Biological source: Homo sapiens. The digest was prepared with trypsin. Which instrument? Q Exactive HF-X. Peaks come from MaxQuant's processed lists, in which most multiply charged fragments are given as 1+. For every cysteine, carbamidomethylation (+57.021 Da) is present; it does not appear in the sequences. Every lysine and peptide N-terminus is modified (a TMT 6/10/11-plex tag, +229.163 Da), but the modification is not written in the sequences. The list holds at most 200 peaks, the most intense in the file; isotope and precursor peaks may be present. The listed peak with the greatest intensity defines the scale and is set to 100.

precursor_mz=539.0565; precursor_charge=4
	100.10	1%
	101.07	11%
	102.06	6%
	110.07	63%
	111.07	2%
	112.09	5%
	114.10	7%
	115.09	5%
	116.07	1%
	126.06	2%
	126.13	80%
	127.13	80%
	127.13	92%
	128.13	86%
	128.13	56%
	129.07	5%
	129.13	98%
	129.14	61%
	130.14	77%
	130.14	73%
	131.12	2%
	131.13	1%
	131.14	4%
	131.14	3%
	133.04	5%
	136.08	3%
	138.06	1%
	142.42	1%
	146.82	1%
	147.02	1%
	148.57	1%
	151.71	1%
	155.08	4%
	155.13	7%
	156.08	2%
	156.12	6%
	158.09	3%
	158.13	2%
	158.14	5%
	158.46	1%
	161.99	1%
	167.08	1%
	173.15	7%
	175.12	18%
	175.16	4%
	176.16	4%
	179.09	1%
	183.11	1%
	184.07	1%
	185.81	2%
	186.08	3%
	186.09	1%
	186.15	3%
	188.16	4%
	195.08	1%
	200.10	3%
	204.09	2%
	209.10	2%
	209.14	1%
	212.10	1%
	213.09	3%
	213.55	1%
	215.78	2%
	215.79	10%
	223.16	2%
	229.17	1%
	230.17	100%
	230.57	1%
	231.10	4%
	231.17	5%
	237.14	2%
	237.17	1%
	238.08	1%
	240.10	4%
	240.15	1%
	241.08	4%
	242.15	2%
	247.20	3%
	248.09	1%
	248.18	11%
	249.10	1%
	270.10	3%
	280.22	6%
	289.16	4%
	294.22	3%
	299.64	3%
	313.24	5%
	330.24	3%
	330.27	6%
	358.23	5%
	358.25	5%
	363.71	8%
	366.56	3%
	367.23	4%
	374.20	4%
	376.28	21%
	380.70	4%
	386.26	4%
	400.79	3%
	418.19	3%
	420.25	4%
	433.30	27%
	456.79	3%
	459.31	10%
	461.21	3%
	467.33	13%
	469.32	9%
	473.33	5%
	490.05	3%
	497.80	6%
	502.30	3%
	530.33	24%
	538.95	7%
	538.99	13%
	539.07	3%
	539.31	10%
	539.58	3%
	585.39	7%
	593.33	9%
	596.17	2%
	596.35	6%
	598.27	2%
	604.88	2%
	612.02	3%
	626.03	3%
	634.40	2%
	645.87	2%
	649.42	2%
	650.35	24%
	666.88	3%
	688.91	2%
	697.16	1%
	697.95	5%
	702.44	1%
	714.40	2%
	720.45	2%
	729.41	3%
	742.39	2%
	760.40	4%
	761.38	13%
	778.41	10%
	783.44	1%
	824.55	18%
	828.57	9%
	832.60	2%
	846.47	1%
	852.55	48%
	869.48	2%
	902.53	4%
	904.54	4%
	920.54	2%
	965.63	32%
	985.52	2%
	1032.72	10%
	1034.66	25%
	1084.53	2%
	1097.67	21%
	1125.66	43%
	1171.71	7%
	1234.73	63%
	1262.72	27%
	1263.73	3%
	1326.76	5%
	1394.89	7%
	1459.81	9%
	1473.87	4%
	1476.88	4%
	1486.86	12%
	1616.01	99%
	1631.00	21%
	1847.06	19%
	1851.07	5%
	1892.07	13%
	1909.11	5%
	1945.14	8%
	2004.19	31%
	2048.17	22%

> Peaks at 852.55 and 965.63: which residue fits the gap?
The step is 113.08; leucine or isoleucine (L/I) has residue mass 113.08 and matches it.

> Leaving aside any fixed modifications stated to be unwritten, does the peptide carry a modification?
No modifications to list.

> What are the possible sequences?
1. KQHICHIQGCGK, probability 99%

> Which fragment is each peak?
101.07 [Q immonium], 110.07 [H immonium], 111.07 [H immonium isotope], 126.13 [reporter], 127.13 [reporter], 127.13 [reporter], 128.13 [reporter], 128.13 [reporter], 129.13 [reporter], 129.14 [reporter], 130.14 [reporter], 130.14 [reporter], 131.14 [reporter], 131.14 [reporter], 133.04 [C(cam) immonium], 230.17 [whole tag], 231.17 [whole tag isotope], 294.22 [b1++], 358.25 [b2++], 376.28 [y1+], 433.30 [y2+], 593.33 [y3+], 650.35 [y4+], 761.38 [y5-NH3+], 778.41 [y5+], 824.55 [a3+], 852.55 [b3+], 965.63 [b4+], 1097.67 [a5+], 1125.66 [b5+], 1234.73 [a6+], 1262.72 [b6+], 1263.73 [b6+ isotope]

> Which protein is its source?
Transcription factor Sp1 (SP1, P08047), residues 624 to 635.